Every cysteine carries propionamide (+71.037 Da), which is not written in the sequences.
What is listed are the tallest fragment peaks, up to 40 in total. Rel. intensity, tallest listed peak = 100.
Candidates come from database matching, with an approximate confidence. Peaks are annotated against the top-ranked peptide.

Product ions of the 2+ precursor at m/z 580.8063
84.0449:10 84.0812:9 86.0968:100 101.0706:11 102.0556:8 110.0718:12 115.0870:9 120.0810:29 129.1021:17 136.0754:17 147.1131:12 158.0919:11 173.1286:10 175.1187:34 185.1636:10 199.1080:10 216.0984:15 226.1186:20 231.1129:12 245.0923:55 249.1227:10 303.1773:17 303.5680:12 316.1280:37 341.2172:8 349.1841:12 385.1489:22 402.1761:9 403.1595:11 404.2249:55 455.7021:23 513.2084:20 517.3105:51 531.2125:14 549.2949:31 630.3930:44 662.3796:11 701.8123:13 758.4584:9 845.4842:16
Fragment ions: 175.1187: y1; 303.1773: y2; 404.2249: y3; 517.3105: y4; 630.3930: y5; 758.4584: y6; 845.4842: y7; 245.0923: b2; 316.1280: b3; 403.1595: b4; 158.0919: y1-NH3; 385.1489: b4-H2O; 513.2084: b5-H2O; 216.0984: internal SQ; 84.0449: imm. Q-NH3; 86.0968: imm. L/I; 101.0706: imm. Q; 120.0810: imm. F
Candidates:
1. FN(-17.03)ASQLITQR (75%)

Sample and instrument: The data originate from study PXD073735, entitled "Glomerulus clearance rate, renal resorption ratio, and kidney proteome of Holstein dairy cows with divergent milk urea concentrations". In terms of species, the sample is from Bos taurus. Experimental condition: strain: German Holstein; material: kidney cortex and medulla; medium: total mixed ration, 15% crude protein. The digesting enzyme was trypsin. Acquired on Q Exactive HF.